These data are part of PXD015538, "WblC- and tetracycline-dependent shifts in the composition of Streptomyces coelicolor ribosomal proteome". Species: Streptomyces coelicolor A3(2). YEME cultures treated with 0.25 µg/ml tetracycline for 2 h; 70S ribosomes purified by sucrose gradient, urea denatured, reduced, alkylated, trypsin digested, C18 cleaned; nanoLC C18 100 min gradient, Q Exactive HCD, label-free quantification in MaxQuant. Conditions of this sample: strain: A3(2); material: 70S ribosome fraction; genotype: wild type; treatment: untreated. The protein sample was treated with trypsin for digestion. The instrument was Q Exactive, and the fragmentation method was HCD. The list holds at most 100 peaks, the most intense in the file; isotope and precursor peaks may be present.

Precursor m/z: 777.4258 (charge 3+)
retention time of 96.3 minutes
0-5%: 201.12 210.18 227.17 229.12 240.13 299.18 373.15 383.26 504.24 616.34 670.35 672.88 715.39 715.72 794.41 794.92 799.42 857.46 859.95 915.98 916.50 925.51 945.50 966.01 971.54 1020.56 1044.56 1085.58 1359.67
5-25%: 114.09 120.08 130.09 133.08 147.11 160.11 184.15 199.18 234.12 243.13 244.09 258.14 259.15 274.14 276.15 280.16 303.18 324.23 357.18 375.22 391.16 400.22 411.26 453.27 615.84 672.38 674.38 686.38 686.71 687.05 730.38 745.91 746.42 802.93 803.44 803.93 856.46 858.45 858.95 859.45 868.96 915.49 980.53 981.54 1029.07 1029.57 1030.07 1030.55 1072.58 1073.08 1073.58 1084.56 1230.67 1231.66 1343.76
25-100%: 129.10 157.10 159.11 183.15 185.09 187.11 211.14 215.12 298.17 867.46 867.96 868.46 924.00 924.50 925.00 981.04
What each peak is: y_1 +K at 147.11; y_2 +E at 276.15; y_3 +V at 375.22; y_7 at 674.38; y_9 +RD at 945.50; y_12 +SVV at 1230.67; y_12²⁺ at 615.84; y_13 +L at 1343.76; y_13²⁺ at 672.38; y_14²⁺ +F at 745.91; y_15²⁺ +N at 802.93; y_16²⁺ +E at 867.46; y_17²⁺ +I at 924.00; y_18²⁺ +L at 980.53; y_19²⁺ +P at 1029.07; y_19³⁺ at 686.38; y_20²⁺ +S at 1072.58; y_20³⁺ at 715.39; b_2 +SV at 187.11; b_3 +S at 274.14; y_1-H2O at 129.10; y_1-NH3 at 130.09; y_2-H2O at 258.14; y_15-NH3²⁺ at 794.41; y_16-H2O²⁺ at 858.45; y_17-NH3²⁺ at 915.49; y_18-H2O²⁺ at 971.54; y_19-NH3²⁺ at 1020.56; a_2 at 159.11; internal-SP-CO at 157.10; internal-PL-CO at 183.15; internal-SP at 185.09; internal-LI-CO at 199.18; internal-LS at 201.12; internal-PL at 211.14; internal-LI at 227.17; internal-VE at 229.12; internal-IE at 243.13; internal-EN at 244.09; internal-SPL-H2O at 280.16; internal-SPL at 298.17; internal-PLI at 324.23; internal-IEN at 357.18; internal-ENF-H2O at 373.15; internal-ENF at 391.16; internal-SPLI at 411.26; internal-PLIE at 453.27; internal-IENF at 504.24; Imm-F at 120.08; a_2 13C at 160.11; internal-PL-CO 13C at 184.15; internal-SPL 13C at 299.18; y_12²⁺ 13C at 616.34; y_13²⁺ 13C at 672.88; y_19³⁺ 13C at 686.71; y_19³⁺ 13C2 at 687.05; y_20³⁺ 13C at 715.72; y_15-NH3²⁺ 13C at 794.92; y_15²⁺ 13C at 803.44; y_16-H2O²⁺ 13C at 858.95; y_16-H2O²⁺ 13C2 at 859.45; y_16-H2O²⁺ 13C3 at 859.95; y_16²⁺ 13C at 867.96; y_16²⁺ 13C2 at 868.46; y_16²⁺ 13C3 at 868.96; y_17-NH3²⁺ 13C at 915.98; y_17²⁺ 13C at 924.50; y_17²⁺ 13C2 at 925.00; y_17²⁺ 13C3 at 925.51; y_18²⁺ 13C at 981.04; y_18²⁺ 13C2 at 981.54; y_19²⁺ 13C at 1029.57; y_19²⁺ 13C2 at 1030.07; y_20²⁺ 13C at 1073.08; y_20²⁺ 13C2 at 1073.58
Interpretation: SVSPLIENFLSVVRDGGGKVEK
Match probability: 0.99
Next best: n/a
Modifications: none
Chemical formula: C103H172N28O33
Calculated mass: 2329.2642 Da
Explained intensity: 88%
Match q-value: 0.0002
Source protein: Small ribosomal subunit protein bS6 (rpsF, Q9X8U2)
Observed mass: 2329.256 Da